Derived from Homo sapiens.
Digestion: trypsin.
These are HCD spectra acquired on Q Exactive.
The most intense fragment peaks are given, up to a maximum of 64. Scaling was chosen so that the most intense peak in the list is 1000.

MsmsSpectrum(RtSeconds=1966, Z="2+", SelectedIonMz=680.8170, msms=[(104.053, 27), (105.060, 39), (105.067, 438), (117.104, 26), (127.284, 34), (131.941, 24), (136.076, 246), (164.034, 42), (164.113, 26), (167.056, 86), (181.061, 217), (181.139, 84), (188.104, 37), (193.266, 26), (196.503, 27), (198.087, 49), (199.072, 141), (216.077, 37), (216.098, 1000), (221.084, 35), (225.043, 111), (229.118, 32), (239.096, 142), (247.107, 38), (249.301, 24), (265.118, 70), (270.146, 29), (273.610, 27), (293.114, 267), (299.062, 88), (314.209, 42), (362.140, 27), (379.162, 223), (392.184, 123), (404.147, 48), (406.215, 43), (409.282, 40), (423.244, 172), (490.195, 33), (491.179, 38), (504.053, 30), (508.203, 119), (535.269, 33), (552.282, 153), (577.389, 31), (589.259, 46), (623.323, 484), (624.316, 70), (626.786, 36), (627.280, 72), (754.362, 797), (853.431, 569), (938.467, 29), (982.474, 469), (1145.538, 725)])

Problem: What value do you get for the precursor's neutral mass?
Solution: The m/z less the proton mass (1.00728), all multiplied by 2, is 1359.619 Da.

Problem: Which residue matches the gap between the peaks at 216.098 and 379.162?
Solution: The separation is 163.064, consistent with tyrosine (Y) at residue mass 163.063.

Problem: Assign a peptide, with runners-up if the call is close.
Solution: SQYEVMAEQNR[Label:13C(6)] (0.99)

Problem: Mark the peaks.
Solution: immonium M 104.05; immonium Y 136.08; y1-NH3 164.11; y1 181.14; a2 188.10; b2-H2O 198.09; b2-NH3 199.07; b2 216.10; int. EV 229.12; int. YE-CO 265.12; int. YE 293.11; b3 379.16; int. YEV 392.18; y3-NH3 406.22; y3 423.24; b4-H2O 490.20; b4-NH3 491.18; b4 508.20; y4 552.28; b5-H2O 589.26; y5 623.32; y6 754.36; y7 853.43; y8 982.47; y9 1145.54

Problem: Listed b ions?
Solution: b2, b3 and b4.

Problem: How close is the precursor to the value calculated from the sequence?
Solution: The computed m/z is 680.8165; the error is therefore +0.7 ppm.